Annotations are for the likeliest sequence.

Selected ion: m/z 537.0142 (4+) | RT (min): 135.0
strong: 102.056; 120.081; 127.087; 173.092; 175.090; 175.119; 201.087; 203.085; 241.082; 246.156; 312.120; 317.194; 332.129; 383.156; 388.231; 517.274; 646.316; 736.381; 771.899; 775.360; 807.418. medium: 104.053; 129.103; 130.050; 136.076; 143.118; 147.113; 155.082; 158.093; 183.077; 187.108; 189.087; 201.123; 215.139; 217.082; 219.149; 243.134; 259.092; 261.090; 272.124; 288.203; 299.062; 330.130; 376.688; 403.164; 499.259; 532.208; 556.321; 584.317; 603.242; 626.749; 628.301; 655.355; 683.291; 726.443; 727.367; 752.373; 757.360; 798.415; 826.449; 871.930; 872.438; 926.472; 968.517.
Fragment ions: y4 at 388.231; a2 at 175.090; imm E at 102.056; y6 at 646.316; y5 at 517.274; y3 at 317.194; b2 at 203.085; y13++ at 736.381; y1 at 175.119; internal EA at 201.087; y2 at 246.156; b3 at 332.129; y15++ at 807.418; y14++ at 771.899; internal EAE-H2O at 312.120; internal EE-H2O at 241.082; internal EA-CO at 173.092; y7 at 775.360; internal AEA at 272.124; internal EA-H2O at 183.077; y5-H2O at 499.259; internal EE at 259.092; b6 at 603.242; b5 at 532.208; y6-H2O at 628.301; y1-NH3 at 158.093; b4 at 403.164; internal EAE at 330.130; internal LE-CO at 215.139; internal ME at 261.090; y15-H2O++ at 798.415; imm M at 104.053; internal LE at 243.134
Best hit: AMEAEAAGLREQLEEEAAAR
Probability correct: 99%
Alternative assignments: n/a
Error: +5.1 ppm; Backbone bonds with an ion: 13 of 19; Source protein: Myosin-14 (MYH14, Q7Z406); Organism: Homo sapiens; Measured neutral mass: 2144.028 Da; Order not fixed by the main ion series: A1-M2, G8-L13

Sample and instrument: Source species: Homo sapiens. Recorded for this sample: material: colorectal tissue, microdissected cells (FFPE); clinical group: adenoma. Protease for the digest: trypsin. Fragmentation was done with HCD.